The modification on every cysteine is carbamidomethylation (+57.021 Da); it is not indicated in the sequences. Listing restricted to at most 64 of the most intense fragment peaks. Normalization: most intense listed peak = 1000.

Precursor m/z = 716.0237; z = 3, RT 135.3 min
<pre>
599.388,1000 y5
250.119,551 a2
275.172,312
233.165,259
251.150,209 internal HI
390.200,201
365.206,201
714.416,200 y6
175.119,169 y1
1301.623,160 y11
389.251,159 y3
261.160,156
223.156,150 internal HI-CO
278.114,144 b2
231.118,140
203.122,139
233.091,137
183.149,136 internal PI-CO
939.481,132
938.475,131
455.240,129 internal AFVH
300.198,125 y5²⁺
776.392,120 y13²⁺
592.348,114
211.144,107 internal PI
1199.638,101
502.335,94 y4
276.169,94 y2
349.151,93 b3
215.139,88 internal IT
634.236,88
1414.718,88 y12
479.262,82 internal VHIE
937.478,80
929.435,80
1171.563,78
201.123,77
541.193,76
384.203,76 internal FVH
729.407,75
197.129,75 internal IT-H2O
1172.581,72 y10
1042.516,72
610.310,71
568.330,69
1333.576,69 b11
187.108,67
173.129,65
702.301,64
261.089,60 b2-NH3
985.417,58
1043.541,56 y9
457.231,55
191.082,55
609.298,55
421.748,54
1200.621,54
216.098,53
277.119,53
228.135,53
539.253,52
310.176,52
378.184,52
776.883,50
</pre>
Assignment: NYAFVHIEEDDVDPIITR (firm, 99%)
Modifications: none | Elemental formula: C96H144N24O32 | Calculated monoisotopic mass: 2145.0378 Da | Error: +5.3 ppm | Explained intensity: 54% | Bonds covered: 14 of 17 | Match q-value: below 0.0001 | Source protein: RNA-binding protein rnp-1 (rnp-1, Q10667) | Species: Caenorhabditis elegans | Observed mass: 2145.049 Da | Residues whose order the peaks leave open: N1-Y2, F4-V5

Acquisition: Species in the dataset: Caenorhabditis elegans and Homo sapiens. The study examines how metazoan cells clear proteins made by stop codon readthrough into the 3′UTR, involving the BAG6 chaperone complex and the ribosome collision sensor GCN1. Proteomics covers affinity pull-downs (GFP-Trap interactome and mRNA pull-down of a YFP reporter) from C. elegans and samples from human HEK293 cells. The proteins underwent trypsin digestion. Data were collected with HCD fragmentation on Q Exactive HF.